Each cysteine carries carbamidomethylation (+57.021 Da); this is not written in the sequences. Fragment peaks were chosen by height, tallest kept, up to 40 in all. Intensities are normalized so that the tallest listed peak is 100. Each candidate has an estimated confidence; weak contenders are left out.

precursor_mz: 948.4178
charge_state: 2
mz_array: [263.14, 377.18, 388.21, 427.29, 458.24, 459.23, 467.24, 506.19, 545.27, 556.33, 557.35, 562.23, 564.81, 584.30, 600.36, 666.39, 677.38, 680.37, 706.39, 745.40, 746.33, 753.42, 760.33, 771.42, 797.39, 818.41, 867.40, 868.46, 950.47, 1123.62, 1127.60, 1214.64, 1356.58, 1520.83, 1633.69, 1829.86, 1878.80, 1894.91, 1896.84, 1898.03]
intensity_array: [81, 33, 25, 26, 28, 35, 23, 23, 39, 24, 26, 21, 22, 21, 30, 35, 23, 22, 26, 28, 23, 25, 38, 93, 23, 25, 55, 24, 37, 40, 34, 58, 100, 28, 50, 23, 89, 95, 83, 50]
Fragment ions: y2 at 263.14; y3 at 377.18; b3 at 388.21; b7 at 868.46; b11 at 1356.58; b12++ at 760.33; b13 at 1633.69
First choice: IHHGFLYDEEDYNPF - very likely, 85%
Modified residues: none
Elemental formula: C89H114N20O27
Calculated monoisotopic mass: 1894.8162 Da
Error: +2.5 ppm
Share of listed intensity explained: 22%
Bond coverage: 5 of 14
Protein match: Complement factor H-related protein 5 (CFHR5, Q9BXR6)
Protein positions: 28-42
Species: Homo sapiens

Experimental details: Material from Homo sapiens was analysed. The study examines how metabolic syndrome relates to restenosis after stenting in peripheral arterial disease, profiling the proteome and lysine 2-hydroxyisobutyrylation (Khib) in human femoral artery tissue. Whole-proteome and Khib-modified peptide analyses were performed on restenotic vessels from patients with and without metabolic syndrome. The digest was prepared with trypsin. Which instrument? timsTOF Pro. Multiply charged fragments may be listed at their singly charged m/z, since the data were charge-deconvoluted.